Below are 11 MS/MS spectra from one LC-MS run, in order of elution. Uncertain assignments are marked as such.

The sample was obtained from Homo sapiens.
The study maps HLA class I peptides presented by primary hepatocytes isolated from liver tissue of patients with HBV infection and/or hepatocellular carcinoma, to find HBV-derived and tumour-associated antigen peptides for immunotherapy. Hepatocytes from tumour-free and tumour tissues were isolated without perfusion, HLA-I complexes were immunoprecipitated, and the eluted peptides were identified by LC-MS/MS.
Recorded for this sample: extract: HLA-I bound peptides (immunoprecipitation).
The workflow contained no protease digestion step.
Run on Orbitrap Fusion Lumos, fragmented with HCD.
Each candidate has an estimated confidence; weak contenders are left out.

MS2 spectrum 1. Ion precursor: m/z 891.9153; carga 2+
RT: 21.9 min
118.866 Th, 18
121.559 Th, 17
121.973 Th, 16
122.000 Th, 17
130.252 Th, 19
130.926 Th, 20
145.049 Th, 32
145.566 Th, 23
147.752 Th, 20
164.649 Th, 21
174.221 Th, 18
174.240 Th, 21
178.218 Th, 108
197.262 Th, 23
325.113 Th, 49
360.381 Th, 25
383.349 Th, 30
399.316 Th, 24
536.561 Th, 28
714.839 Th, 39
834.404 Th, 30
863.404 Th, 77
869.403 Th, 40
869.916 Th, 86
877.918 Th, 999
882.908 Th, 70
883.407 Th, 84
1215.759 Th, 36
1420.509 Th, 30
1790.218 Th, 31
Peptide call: no reliable match

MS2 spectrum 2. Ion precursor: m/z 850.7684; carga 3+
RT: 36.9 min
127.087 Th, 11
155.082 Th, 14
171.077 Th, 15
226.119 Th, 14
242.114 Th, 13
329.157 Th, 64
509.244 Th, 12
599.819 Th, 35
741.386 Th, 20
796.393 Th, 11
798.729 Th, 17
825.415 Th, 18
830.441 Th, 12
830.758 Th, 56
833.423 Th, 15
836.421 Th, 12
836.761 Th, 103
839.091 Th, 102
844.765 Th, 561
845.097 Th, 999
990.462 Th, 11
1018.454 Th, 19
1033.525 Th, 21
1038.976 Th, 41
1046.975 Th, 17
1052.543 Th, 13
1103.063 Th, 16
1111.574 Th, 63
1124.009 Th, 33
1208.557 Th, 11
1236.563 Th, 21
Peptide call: unidentified

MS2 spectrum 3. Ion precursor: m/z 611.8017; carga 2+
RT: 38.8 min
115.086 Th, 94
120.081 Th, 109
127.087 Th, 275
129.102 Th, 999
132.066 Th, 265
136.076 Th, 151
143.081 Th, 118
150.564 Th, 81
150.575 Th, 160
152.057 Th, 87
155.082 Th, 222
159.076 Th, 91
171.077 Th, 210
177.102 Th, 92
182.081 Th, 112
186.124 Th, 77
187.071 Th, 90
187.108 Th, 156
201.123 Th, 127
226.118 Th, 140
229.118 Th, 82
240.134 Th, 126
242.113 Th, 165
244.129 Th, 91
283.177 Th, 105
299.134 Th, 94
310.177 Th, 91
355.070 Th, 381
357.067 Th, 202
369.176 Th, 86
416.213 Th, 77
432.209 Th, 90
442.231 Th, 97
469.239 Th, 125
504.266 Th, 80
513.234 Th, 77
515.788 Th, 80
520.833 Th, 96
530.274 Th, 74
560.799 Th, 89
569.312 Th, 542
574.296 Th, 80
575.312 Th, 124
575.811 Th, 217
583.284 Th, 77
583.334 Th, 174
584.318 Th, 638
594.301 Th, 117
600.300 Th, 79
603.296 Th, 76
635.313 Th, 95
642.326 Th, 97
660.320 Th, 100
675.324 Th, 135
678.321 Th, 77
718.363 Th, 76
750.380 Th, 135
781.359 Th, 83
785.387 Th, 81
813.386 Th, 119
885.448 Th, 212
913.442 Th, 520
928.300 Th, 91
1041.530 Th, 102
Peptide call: unassigned

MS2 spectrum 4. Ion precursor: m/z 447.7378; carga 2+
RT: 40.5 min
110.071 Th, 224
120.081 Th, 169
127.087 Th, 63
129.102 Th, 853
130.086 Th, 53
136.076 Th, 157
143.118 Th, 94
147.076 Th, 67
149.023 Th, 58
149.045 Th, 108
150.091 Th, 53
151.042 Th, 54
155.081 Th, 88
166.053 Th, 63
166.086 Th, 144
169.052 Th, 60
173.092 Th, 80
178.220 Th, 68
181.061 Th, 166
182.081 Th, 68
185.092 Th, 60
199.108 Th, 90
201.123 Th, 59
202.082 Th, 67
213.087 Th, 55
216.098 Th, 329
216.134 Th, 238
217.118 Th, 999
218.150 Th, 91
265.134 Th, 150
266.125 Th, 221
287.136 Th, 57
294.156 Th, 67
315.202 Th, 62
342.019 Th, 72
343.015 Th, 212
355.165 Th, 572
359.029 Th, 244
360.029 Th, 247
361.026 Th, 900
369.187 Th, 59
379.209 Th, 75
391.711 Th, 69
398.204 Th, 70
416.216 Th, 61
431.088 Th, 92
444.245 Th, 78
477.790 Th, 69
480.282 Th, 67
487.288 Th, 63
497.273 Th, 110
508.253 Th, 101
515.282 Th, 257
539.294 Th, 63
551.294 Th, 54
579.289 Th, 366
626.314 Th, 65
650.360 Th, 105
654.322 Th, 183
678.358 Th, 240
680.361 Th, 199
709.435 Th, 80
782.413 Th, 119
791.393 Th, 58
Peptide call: unassigned

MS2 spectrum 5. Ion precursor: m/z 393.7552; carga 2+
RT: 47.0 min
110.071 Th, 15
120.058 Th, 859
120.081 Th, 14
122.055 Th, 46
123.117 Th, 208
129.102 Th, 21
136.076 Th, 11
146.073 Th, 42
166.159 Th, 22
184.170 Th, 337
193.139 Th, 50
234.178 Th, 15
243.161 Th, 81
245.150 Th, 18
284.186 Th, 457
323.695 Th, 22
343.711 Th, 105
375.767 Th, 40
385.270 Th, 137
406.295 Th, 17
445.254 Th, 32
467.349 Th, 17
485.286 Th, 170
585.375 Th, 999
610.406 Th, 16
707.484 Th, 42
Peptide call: no confident match

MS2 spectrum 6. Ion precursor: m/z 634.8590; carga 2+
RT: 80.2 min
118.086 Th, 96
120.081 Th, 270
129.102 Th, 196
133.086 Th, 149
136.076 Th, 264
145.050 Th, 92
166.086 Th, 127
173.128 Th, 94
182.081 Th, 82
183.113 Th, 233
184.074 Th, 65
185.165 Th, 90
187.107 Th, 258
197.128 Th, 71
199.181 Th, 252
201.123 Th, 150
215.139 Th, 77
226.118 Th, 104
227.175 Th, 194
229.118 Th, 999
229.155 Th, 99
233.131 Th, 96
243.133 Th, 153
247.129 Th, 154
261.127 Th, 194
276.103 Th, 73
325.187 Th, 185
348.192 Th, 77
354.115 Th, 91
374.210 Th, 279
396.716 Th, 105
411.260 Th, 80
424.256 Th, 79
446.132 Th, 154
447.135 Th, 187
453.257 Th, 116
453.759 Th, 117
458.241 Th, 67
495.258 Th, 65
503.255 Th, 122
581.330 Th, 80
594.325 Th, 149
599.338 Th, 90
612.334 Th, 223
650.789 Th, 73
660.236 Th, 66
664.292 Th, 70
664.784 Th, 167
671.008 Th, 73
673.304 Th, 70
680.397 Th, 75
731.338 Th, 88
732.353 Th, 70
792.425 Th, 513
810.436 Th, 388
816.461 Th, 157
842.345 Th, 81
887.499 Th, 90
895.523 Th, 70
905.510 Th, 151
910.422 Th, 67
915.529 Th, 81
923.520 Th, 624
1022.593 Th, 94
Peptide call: VPQVSTPTLVEV (prob. 98%)
Theoretical neutral mass: 1267.7024 Da; Precursor error: +0.8 ppm; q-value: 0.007; Stretches of unproven order: V1-P2, S5-T6, P7-T8
Peak labels:
118.086 y1
247.129 y2
197.128 b2
325.187 b3
424.256 b4
612.334 b6
810.436 b8
923.520 b9
1022.593 b10
229.118 y2-H2O
594.325 b6-H2O
792.425 b8-H2O
905.510 b9-H2O
895.523 a9
411.260 int(PTLV)

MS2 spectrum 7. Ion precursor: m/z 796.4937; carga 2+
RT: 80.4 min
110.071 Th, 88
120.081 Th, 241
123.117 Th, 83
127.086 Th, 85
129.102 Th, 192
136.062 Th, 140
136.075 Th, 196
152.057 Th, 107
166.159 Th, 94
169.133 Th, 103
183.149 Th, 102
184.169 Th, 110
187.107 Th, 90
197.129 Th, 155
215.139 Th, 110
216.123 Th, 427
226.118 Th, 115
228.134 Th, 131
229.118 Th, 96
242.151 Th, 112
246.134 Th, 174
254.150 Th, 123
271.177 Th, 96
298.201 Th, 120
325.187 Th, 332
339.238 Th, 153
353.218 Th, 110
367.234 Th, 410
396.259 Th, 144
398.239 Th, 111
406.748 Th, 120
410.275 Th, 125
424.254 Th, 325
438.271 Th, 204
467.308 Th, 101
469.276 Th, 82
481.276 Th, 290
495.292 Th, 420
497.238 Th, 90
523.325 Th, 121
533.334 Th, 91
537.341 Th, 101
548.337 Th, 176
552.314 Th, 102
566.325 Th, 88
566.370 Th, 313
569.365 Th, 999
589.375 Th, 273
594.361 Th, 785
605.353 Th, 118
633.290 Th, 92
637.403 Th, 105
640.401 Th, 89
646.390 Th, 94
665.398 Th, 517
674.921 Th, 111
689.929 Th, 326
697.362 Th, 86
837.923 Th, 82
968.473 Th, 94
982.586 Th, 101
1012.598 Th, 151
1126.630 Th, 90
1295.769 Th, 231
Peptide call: PVGAVAGIVTGVLVGVAL (prob. 80%); alternatively other (prob. 20%)
Peak labels:
197.129 b2
254.150 b3
325.187 b4
424.254 b5
495.292 b6
552.314 b7
665.398 b8
169.133 a2
396.259 a5
637.403 a8

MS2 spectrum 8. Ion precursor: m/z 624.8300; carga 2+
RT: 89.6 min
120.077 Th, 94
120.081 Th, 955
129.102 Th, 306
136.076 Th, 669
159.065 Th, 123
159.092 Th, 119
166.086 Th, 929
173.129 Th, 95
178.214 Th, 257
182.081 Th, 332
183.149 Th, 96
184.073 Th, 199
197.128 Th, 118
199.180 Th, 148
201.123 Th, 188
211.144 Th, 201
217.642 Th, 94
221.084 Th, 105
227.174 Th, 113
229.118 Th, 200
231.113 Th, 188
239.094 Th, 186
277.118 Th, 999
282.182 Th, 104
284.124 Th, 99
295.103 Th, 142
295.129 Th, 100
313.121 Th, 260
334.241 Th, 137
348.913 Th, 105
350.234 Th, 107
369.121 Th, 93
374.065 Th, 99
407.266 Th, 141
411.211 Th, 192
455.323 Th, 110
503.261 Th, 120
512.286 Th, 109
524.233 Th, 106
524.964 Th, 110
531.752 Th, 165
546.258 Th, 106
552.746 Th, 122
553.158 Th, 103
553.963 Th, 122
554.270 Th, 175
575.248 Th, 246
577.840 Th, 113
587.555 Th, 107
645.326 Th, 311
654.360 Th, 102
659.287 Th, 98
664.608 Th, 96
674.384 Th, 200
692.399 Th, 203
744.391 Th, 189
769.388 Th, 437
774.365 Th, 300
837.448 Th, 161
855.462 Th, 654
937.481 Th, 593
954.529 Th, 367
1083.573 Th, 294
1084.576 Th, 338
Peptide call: VPLPPSTYVEF (prob. 95%)
Theoretical neutral mass: 1247.6438 Da; Precursor error: +1.3 ppm; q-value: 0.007; Stretches of unproven order: V1-P2, L3-P4, P5-T7
Peak labels:
166.086 y1
295.129 y2
197.128 b2
407.266 b4
692.399 b7
855.462 b8
954.529 b9
1083.573 b10
277.118 y2-H2O
674.384 b7-H2O
837.448 b8-H2O
183.149 int(PL-CO)
201.123 int(VE-CO)
211.144 int(PL)
229.118 int(VE)
546.258 int(PPSTY)
645.326 int(PPSTYV)
120.081 Imm-F
136.076 Imm-Y
1084.576 b10 isotope

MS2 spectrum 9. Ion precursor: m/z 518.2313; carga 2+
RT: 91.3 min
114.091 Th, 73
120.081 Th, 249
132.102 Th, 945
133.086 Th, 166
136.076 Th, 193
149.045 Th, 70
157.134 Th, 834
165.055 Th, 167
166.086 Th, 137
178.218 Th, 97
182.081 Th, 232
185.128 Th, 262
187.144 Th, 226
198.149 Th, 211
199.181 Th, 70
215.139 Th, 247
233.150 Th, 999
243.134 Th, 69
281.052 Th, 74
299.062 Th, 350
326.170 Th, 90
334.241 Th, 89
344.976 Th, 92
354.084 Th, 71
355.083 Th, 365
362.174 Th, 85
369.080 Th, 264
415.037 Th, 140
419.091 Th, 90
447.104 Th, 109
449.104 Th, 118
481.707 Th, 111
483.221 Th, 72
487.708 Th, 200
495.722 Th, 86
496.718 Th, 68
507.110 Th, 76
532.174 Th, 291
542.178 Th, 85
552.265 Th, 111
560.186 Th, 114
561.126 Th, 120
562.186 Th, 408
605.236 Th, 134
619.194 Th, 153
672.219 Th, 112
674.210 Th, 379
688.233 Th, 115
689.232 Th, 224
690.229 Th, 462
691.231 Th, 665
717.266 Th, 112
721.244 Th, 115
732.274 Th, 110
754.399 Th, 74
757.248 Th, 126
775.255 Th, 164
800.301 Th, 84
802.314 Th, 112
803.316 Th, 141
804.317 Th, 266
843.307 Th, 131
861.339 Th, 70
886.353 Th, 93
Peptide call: no confident match

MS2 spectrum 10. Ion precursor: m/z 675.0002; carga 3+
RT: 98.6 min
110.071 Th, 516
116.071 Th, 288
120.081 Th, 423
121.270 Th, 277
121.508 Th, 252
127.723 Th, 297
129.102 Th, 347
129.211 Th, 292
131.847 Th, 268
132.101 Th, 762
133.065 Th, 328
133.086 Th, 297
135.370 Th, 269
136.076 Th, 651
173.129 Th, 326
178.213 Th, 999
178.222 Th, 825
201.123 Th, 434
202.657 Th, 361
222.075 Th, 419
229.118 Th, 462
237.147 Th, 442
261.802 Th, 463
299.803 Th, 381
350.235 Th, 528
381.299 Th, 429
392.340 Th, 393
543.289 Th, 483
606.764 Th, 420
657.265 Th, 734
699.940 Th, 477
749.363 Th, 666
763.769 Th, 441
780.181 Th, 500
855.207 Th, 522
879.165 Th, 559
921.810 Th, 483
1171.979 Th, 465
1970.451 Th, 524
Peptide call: unknown

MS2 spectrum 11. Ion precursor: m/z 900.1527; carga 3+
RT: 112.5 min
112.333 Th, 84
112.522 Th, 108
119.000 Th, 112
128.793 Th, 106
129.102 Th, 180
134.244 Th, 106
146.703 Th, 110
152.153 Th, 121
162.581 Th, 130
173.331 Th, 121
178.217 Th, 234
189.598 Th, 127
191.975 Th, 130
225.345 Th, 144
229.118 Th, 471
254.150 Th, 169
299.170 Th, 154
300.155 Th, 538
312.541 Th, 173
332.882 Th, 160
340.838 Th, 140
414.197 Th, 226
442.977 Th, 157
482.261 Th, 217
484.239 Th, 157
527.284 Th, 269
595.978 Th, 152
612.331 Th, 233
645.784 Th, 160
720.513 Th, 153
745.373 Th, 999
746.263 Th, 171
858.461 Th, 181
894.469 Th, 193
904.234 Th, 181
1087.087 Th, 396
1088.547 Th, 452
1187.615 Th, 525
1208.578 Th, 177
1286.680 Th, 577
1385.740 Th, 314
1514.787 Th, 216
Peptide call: unidentified